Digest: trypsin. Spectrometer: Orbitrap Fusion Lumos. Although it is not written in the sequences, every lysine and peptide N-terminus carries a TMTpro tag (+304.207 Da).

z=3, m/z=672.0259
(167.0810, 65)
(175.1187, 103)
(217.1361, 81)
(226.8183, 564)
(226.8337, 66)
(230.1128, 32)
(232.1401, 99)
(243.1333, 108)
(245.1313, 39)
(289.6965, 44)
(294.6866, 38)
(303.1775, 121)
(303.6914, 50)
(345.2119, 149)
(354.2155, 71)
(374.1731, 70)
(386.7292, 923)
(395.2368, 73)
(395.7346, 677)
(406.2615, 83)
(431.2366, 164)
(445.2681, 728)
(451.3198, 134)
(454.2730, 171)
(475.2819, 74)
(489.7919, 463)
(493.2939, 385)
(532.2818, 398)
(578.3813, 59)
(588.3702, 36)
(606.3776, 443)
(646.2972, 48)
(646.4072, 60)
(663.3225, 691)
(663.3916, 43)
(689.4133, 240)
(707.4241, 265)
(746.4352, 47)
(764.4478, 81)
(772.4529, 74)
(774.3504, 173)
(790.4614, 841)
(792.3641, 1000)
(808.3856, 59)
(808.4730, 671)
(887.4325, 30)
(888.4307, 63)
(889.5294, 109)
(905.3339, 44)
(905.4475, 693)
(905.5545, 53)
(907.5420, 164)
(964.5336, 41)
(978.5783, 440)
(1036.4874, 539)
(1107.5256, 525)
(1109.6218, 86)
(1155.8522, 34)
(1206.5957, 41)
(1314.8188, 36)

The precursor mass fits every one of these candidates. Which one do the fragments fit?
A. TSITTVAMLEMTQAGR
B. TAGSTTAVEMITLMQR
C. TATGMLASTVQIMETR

TSITTVAMLEMTQAGR, candidate A.

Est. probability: 0.99
Fragment assignments: y7 792.3641, b5-H2O 790.4614, y8 905.4475, y6 663.3225, b5 808.4730, y9 1036.4874, y10 1107.5256, b3 606.3776, b7 978.5783, y5 532.2818, b2 493.2939, b4 707.4241, b4-H2O 689.4133, y7-H2O 774.3504, y4 431.2366, b6 907.5420, y3 303.1775, b6-H2O 889.5294, internal LE 243.1333, y1 175.1187, y2 232.1401, b8 1109.6218, b1 406.2615, internal ML-CO 217.1361, b2-H2O 475.2819, internal MLE 374.1731, y8-NH3 888.4307, a3 578.3813, y6-NH3 646.2972, y11 1206.5957, internal ML 245.1313, b3-H2O 588.3702, internal TQ 230.1128, y8-H2O 887.4325